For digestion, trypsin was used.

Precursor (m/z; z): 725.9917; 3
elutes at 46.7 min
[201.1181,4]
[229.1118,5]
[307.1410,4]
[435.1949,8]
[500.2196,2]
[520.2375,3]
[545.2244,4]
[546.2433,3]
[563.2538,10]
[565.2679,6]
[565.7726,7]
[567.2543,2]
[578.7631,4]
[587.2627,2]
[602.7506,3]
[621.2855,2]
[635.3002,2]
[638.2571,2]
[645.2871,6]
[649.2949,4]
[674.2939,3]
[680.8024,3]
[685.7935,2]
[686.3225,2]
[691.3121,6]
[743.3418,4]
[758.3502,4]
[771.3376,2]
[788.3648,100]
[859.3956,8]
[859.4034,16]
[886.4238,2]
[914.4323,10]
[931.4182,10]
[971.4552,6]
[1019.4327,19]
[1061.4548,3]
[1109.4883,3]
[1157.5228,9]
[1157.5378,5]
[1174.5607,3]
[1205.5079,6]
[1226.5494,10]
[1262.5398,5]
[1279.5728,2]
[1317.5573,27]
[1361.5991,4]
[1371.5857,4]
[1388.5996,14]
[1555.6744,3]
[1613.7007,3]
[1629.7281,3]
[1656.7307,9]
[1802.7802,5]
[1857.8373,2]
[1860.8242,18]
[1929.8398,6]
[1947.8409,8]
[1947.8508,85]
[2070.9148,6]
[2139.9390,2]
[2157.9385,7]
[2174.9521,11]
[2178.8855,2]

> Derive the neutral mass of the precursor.
Evaluating 3 × (m/z − 1.00728) gives 2174.953 Da.

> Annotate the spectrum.
y2 +C[Carbamidomethyl]K at 307.1410 | y4 +GA at 435.1949 | y5 +Q at 563.2538 | y6 +Q at 691.3121 | y7 +P at 788.3648 | y8 +A at 859.4034 | y9 +C[Carbamidomethyl] at 1019.4327 | y10 +W at 1205.5079 | y11 +G at 1262.5398 | y12 +V at 1361.5991 | y14 +HG at 1555.6744 | y15 +T at 1656.7307 | y17 +GF at 1860.8242 | y18 +S at 1947.8508 | b5 at 520.2375 | b6 +T at 621.2855 | b7 +H at 758.3502 | b9 +GV at 914.4323 | b10 +G at 971.4552 | b11 +W at 1157.5378 | b12 +C[Carbamidomethyl] at 1317.5573 | b13 +A at 1388.5996 | b14^2 +P at 743.3418 | b15 +Q at 1613.7007 | y6-NH3 at 674.2939 | y7-NH3 at 771.3376 | y18-H2O at 1929.8398 | b13-H2O^2 at 685.7935

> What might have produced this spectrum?
DISGFTHGVGWC[Carbamidomethyl]APQQGAC[Carbamidomethyl]K
Match probability: 0.99
Alternatives: none found